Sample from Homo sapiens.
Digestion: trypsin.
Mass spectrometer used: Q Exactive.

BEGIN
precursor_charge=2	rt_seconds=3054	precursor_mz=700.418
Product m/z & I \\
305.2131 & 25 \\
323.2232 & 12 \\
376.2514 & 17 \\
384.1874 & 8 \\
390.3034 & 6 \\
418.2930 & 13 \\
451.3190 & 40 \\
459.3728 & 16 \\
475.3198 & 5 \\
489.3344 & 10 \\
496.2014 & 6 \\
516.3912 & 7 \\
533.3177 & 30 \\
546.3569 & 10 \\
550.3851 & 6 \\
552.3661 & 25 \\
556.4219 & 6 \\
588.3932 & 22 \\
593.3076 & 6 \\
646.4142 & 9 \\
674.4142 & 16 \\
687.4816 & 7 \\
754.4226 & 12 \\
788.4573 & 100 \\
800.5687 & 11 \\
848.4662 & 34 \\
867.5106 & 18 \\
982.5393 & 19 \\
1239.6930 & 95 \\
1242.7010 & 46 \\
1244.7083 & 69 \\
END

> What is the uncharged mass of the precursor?
Neutral mass = 2 × (m/z − 1.00728) = 1398.821 Da.

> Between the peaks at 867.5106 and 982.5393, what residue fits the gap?
Between the peaks lies a gap of 115.0287, matching aspartate (D), for which the residue mass is 115.0269.

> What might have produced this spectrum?
(tmtpro)-LDLSDTK(tmtpro)
Conf.: high, 98%
Other contenders: -

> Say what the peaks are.
305.2131 intact tag, 390.3034 a1, 418.2930 b1, 451.3190 y1, 533.3177 b2, 552.3661 y2, 646.4142 b3, 754.4226 y4, 848.4662 b5, 867.5106 y5, 982.5393 y6

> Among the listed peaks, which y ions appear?
y1, y2, y4, y5 and y6.

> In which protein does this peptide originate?
Retinol dehydrogenase 11 (RDH11, Q8TC12), residues 99 to 105; the same sequence is also encoded elsewhere (other genes: 1).

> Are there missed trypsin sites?
No, none.

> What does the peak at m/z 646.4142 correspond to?
That's b3 at m/z 646.4142, in other words the first 3 residues (LDL), charge 1+.